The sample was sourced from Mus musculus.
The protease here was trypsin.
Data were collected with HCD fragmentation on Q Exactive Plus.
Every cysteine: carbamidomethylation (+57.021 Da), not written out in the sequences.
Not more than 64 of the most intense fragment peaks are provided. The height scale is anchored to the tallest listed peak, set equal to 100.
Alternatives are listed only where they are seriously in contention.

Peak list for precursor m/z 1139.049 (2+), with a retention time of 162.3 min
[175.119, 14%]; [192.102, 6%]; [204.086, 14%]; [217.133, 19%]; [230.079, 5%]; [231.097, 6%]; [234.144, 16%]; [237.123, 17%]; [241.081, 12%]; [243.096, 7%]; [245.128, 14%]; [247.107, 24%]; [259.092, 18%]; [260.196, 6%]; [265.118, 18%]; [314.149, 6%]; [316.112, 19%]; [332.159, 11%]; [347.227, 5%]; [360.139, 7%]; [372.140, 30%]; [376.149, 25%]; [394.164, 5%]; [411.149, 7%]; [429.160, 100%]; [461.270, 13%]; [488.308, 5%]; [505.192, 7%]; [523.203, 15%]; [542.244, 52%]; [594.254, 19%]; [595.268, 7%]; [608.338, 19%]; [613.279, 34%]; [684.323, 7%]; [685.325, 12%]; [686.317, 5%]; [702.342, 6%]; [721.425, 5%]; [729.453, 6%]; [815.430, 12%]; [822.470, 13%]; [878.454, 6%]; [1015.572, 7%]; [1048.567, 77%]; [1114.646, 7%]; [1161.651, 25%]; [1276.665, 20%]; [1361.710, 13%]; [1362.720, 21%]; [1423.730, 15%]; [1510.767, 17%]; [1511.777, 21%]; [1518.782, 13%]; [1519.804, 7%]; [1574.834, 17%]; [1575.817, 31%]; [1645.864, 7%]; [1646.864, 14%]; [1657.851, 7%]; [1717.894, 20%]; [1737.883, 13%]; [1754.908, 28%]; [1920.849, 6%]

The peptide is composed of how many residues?
19 residues.

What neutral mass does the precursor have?
M = (m/z − 1.00728) × 2 = 2276.083 Da.

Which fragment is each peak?
1048.567 = y9; 1754.908 = y15; 1161.651 = y10; 376.149 = b3-H2O; 247.107 = b2-H2O; 1511.777 = y13 isotope; 1276.665 = y11; 608.338 = y5; 594.254 = int(PFSFD); 265.118 = b2; 1510.767 = y13; 237.123 = a2; 234.144 = y2; 523.203 = b4; 1423.730 = y12; 461.270 = y4; 822.470 = y7; 1737.883 = y15-NH3; 332.159 = int(PFS); 360.139 = int(TEE); 505.192 = b4-H2O; 1657.851 = y14; 314.149 = int(PFS-H2O); 702.342 = int(PETLFN); 721.425 = y6; 347.227 = y3; 394.164 = b3

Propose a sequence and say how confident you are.
#1 YTEEPFSFDLPETLFNISK: 99%

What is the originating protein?
Intraflagellar transport protein 122 homolog (Ift122, Q6NWV3), residues 902 to 920.